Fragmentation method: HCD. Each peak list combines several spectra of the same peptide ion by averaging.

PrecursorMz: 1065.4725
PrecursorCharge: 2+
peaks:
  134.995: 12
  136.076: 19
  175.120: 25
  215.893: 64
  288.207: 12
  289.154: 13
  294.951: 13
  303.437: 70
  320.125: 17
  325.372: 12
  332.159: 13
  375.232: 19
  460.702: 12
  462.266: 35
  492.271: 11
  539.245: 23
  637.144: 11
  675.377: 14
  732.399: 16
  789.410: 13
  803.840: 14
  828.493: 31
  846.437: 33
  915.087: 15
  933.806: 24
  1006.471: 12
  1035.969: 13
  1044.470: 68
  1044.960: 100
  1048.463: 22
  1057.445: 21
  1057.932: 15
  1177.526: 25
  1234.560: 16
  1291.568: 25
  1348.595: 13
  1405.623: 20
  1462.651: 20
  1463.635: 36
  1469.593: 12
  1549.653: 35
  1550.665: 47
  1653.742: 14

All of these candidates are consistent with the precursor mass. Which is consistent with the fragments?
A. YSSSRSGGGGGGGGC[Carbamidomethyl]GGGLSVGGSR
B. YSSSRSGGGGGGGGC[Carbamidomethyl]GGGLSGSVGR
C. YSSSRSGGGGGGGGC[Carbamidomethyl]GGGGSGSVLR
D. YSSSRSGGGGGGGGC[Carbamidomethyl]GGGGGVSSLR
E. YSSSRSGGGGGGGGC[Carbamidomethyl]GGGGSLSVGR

Answer: D
Count of matched b and y ions: 13 for A, 13 for B, 14 for C, 16 for D and 13 for E.

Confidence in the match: 99%
Interpreted peaks:
1550.665: y20 13C
1463.635: y19 13C
1549.653: y20
462.266: y4
846.437: y10
1177.526: y14
1291.568: y16
175.120: y1
1462.651: y19
1405.623: y18
375.232: y3
136.076: Imm-Y
320.125: b3-H2O
732.399: y8
1234.560: y15
675.377: y7
789.410: y9
1348.595: y17
1006.471: y11
288.207: y2